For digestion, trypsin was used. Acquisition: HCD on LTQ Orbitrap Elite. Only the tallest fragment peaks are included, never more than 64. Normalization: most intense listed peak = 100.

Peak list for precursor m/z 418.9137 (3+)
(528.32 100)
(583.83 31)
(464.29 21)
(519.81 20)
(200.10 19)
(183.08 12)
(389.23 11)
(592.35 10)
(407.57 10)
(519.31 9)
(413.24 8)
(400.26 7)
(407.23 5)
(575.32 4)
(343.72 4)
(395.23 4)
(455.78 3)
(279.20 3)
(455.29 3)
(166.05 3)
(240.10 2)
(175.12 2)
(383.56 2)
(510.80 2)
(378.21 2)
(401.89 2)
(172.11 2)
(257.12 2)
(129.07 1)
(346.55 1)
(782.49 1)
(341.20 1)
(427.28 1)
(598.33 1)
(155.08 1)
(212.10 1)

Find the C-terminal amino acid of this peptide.
That is arginine (R).

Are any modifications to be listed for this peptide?
No, none to report.

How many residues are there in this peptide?
10 residues in total.

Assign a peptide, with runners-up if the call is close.
#1 AQQQLEILRR - firm, 99%

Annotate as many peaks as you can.
- 528.32: y8 2+
- 583.83: y9-NH3 2+
- 464.29: y7 2+
- 519.81: y8-NH3 2+
- 200.10: b2
- 183.08: b2-NH3
- 592.35: y9 2+
- 519.31: y8-H2O 2+
- 413.24: precursor-NH3 3+
- 400.26: y6 2+
- 343.72: y5 2+
- 395.23: y9 3+
- 455.78: y7-NH3 2+
- 279.20: y4 2+
- 455.29: y7-H2O 2+
- 175.12: y1
- 172.11: a2
- 257.12: int(QQ)
- 782.49: y6-NH3
- 427.28: y3-NH3